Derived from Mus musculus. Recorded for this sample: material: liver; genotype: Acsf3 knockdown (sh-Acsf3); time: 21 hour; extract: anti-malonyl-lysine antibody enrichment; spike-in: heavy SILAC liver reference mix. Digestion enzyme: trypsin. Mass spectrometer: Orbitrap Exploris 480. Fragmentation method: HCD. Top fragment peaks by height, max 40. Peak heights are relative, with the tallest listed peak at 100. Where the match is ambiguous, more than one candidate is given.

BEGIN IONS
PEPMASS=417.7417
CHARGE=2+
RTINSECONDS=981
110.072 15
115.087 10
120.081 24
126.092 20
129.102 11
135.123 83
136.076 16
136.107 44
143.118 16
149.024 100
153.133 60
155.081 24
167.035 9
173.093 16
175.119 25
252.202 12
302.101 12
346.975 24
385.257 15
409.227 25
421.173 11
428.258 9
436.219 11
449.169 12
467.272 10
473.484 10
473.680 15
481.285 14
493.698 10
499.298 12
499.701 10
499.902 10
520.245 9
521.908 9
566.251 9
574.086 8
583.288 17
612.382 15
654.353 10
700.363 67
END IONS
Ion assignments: 153.133 y1 +K[+6.0201]; 252.202 y2 +V; 700.363 y6; 436.219 b4; 583.288 b5 +F; 135.123 y1-H2O; 136.107 y1-NH3; 175.119 b2-NH3; 566.251 b5-NH3; 409.227 parent-NH3 2+; 302.101 int(GED); 449.169 int(GEDF); 120.081 immonium F
What it could be:
  K[+6.0201]GEDFVK[+6.0201] [0.99]
Theoretical neutral mass: 833.4686 Da | Error: +0.3 ppm | Cleavages seen: 4 of 6 | Protein: Malate dehydrogenase, mitochondrial (Mdh2, P08249) | Position in protein: 329-335 | Organism: Mus musculus | Observed mass: 833.469 Da | Residues the ladder does not order: G2-D4